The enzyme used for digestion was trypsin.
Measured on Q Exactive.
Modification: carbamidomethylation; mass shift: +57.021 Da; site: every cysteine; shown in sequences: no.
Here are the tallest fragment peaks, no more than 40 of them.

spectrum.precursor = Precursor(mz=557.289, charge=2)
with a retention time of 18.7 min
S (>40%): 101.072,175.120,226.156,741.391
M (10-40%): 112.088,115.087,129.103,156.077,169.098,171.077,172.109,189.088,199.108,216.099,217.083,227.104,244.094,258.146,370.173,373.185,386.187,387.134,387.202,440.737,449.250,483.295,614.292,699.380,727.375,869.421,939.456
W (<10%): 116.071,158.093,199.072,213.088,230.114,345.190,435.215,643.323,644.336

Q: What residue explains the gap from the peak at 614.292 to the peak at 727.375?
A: gap=113.083; residue=leucine or isoleucine (L/I); residue mass=113.084

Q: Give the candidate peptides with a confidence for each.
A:
* SERPSGIPDR (99%)

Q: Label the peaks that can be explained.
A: 175.120 is y1+, 741.391 is y7+, 258.146 is internal-SGI, 939.456 is b9+, 373.185 is b3+, 370.173 is y3-NH3+, 699.380 is a7+, 189.088 is a2+, 727.375 is b7+, 112.088 is imm. R-NH3, 449.250 is y8++, 217.083 is b2+, 440.737 is y8-NH3++, 387.202 is y3+, 614.292 is b6+, 644.336 is y6+, 158.093 is y1-NH3+, 213.088 is internal-PD, 199.072 is b2-H2O+, 345.190 is a3+

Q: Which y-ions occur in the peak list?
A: y1, y3, y6, y7 and y8.